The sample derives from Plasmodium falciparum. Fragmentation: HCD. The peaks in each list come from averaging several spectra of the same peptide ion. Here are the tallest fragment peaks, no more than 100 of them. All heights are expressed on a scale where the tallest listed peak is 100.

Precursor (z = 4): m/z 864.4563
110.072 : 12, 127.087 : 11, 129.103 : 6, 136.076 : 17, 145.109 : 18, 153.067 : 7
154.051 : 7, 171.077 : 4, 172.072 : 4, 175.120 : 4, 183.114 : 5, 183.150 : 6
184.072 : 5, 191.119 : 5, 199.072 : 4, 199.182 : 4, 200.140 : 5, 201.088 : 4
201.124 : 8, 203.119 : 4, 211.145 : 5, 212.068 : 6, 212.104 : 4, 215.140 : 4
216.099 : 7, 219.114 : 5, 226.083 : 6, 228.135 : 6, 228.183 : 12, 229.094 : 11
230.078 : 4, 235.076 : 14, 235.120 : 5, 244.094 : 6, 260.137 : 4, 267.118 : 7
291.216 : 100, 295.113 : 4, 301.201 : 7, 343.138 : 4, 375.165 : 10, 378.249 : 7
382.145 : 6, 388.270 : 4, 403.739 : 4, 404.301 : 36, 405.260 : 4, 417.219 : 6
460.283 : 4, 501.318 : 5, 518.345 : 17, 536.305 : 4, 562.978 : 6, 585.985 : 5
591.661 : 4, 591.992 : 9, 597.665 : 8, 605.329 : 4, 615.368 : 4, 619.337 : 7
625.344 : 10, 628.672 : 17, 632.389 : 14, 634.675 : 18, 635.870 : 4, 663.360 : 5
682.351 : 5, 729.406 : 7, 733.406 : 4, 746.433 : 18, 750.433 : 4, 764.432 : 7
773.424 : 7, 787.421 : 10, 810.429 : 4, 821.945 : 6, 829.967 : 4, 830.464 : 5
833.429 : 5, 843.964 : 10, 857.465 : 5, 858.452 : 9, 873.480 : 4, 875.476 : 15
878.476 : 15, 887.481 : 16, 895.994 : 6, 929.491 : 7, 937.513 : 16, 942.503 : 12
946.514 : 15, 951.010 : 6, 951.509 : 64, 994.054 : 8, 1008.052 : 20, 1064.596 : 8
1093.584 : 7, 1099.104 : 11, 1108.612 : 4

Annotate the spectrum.
- tag ion, 145.109
- int(IS-H2O), 183.114
- int(PI-CO), 183.150
- int(FA-CO), 191.119
- int(NL-CO), 200.140
- int(AE), 201.088
- int(IS), 201.124
- int(PI), 211.145
- int(IT), 215.140
- int(SQ), 216.099
- int(FA), 219.114
- int(EN-H2O), 226.083
- int(NL), 228.135
- int(NN), 229.094
- int(SM(+15.99)), 235.076
- int(EN), 244.094
- b(1), 260.137
- int(M(+15.99)F-CO), 267.118
- y(1), 291.216
- int(M(+15.99)F), 295.113
- int(NNN), 343.138
- b(2), 375.165
- int(SM(+15.99)F), 382.145
- y(2), 404.301
- b(5)^2+, 417.219
- y(3)-NH3, 501.318
- y(3), 518.345
- b(12)^3+, 562.978
- b(13)^3+, 591.992
- y(4)-NH3, 615.368
- y(4), 632.389
- b(14)^3+, 634.675
- b(9)^2+, 682.351
- y(5)-NH3, 729.406
- y(5), 746.433
- b(11)^2+, 787.421
- b(5), 833.429
- b(12)^2+, 843.964
- y(6)-H2O, 857.465
- y(6)-NH3, 858.452
- y(6), 875.476
- b(13)-H2O^2+, 878.476
- b(13)^2+, 887.481
- b(6)-NH3, 929.491
- b(14)-H2O^2+, 942.503
- b(6), 946.514
- b(14)^2+, 951.509
- b(15)^2+, 1008.052
- b(16)^2+, 1064.596
- y(8), 1093.584
- b(17)-H2O^2+, 1099.104

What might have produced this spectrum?
(+144.10)-DDK(+144.10)GEITC(+57.02)RPIISQILSM(+15.99)FAENNNLK(+144.10) [0.99]

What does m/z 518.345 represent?
Peak m/z 518.345 -> y(3): the last 3 residues (NLK), charge 1+.

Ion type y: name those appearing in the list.
y1, y2, y3, y4, y5, y6 and y8.